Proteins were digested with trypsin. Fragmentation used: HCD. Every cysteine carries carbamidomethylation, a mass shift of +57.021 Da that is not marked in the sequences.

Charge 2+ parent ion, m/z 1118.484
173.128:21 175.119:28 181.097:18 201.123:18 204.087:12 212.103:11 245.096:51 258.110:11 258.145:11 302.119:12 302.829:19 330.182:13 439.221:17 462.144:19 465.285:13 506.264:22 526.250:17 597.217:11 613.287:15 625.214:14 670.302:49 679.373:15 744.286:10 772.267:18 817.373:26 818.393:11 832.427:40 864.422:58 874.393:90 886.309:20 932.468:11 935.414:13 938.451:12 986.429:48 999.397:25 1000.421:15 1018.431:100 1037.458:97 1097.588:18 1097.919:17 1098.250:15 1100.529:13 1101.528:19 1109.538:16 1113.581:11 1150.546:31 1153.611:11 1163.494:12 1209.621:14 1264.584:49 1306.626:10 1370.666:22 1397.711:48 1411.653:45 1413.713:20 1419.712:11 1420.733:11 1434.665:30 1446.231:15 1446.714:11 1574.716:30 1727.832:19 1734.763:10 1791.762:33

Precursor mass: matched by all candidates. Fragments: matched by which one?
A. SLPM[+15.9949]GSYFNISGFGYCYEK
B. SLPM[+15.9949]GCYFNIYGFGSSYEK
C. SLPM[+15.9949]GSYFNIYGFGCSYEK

Option B. b and y ion matches: 5 for A, 15 for B and 6 for C.

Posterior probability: 0.90
Fragment annotation:
y17²⁺ 1018.43
y9 1037.46
y8 874.39
int PM[+15.9949] 245.10
y11 1264.58
y6 670.30
y17-CH4SO²⁺ 986.43
y12 1411.65
y15 1791.76
y10 1150.55
y13 1574.72
y7 817.37
a2 173.13
b2 201.12
y4 526.25
y3 439.22
y5 613.29
int PM[+15.9949]GCY 625.21
int PM[+15.9949]G 302.12
y2-H2O 258.15
y14 1734.76